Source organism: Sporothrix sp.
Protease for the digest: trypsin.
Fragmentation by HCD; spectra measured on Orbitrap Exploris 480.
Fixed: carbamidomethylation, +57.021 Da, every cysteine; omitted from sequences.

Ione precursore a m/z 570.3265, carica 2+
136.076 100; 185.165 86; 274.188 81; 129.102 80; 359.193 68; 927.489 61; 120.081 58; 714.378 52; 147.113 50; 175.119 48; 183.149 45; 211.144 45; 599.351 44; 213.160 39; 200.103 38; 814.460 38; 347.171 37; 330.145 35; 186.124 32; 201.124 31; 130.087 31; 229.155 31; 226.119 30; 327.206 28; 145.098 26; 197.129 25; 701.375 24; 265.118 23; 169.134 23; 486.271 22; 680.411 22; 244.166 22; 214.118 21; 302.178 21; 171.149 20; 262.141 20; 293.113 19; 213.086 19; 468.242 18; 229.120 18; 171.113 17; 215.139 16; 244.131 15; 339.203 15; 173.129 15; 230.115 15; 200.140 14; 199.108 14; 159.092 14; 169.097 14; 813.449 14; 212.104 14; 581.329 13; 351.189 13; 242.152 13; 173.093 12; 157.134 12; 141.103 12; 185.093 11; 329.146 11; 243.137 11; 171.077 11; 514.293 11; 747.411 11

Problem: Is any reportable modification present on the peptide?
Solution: No, none.

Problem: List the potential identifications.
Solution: LVNVDLPDVR 0.99

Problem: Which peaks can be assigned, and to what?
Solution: 185.165 -> a2, 274.188 -> y2, 927.489 -> y8, 714.378 -> y6, 175.119 -> y1, 599.351 -> y5, 213.160 -> b2, 327.206 -> b3, 486.271 -> y4, 813.449 -> y7, 329.146 -> int(NVD)

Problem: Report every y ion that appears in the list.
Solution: y1, y2, y4, y5, y6, y7 and y8.

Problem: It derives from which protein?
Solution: I-AAA protease yme1 (YME1, A0ABP0CTB4, Sporothrix eucalyptigena), residues 565 to 574 (shared; other genes: 1).

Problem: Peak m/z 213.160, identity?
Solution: m/z 213.160 is assigned as b2, that is, the first 2 residues (LV), charge 1+.